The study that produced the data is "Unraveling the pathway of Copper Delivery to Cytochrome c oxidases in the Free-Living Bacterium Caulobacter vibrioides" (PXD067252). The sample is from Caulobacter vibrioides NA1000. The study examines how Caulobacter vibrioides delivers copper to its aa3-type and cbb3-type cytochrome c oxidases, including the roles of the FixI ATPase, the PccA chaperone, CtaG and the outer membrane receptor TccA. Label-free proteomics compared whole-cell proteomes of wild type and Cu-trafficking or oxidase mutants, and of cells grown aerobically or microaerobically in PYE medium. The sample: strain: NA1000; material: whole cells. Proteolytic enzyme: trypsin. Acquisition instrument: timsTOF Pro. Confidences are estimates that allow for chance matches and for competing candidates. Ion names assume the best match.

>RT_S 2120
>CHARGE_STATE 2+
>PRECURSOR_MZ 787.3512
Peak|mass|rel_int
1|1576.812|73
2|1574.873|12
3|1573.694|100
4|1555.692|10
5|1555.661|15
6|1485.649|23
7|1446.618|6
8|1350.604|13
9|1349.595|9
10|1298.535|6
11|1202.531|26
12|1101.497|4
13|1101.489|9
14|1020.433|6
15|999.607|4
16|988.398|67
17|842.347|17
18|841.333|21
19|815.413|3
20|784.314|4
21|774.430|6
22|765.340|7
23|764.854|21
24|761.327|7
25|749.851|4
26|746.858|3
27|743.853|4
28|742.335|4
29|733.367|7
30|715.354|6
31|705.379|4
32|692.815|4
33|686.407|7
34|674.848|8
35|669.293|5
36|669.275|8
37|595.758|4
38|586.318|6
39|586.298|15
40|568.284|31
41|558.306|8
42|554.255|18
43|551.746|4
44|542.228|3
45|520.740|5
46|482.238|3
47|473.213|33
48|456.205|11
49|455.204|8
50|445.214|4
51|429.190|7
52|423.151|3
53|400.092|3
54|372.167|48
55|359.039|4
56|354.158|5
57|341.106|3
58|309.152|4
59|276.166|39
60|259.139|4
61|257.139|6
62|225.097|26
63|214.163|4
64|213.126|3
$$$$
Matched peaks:
- b2, 225.097
- y2-NH3, 259.139
- y2, 276.166
- b3-H2O, 354.158
- b3, 372.167
- b4-H2O, 455.204
- b4, 473.213
- y4, 554.255
- a5, 558.306
- b5-H2O, 568.284
- b5, 586.298
- y5, 669.275
- b6-H2O, 715.354
- b6, 733.367
- y6, 784.314
- y7, 841.333
- y8, 988.398
- b9, 1020.433
- y9, 1101.489
- y10, 1202.531
- b11, 1298.535
- y11, 1349.595
- y11 13C, 1350.604
- parent, 1573.694
Top candidate: SHFTIFGDDYDTR (very strong)
Calculated mass: 1572.6845 Da
Share of listed intensity explained: 61%
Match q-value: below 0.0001
Source protein: UDP-glucose 4-epimerase (CCNA_02466, A0A0H3CAI7)
Organism: Caulobacter vibrioides